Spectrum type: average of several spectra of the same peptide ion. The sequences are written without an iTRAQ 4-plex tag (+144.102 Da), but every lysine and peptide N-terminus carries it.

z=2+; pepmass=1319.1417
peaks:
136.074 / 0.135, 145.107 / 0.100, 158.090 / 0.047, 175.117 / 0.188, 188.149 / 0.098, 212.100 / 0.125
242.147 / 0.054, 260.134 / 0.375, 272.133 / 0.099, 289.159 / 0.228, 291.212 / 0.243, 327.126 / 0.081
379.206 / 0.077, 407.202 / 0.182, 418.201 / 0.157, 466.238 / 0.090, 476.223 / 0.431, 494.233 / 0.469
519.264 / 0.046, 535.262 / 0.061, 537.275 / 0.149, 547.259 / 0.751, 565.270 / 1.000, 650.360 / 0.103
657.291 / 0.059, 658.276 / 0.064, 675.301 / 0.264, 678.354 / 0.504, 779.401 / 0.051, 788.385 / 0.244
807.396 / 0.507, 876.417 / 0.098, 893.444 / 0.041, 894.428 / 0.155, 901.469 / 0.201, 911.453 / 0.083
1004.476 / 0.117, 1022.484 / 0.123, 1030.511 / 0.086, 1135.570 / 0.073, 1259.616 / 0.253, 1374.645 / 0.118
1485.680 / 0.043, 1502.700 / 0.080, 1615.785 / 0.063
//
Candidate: DFSALESQLQDTQELLQEENR
Est. probability: 99%
Theoretical neutral mass: 2636.2688 Da
Fragment matches:
ion	m/z
y1 +R	175.117
y2 +N	289.159
y3 +E	418.201
y5 +QE	675.301
y6 +L	788.385
y7 +L	901.469
y8 +E	1030.511
y10 +TQ	1259.616
y11 +D	1374.645
y12 +Q	1502.700
y13 +L	1615.785
b1 +D	260.134
b2 +F	407.202
b3 +S	494.233
b4 +A	565.270
b5 +L	678.354
b6 +E	807.396
b7 +S	894.428
b8 +Q	1022.484
b9 +L	1135.570
y1-NH3	158.090
y2-NH3	272.133
y5-H2O	657.291
y5-NH3	658.276
y12-NH3	1485.680
b3-H2O	476.223
b7-H2O	876.417
b8-H2O	1004.476
a2	379.206
a3	466.238
a4	537.275
a5	650.360
a6	779.401
int(QL)	242.147
tag ion	145.107

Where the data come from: Biological source: Plasmodium falciparum. Fragmentation technique: HCD.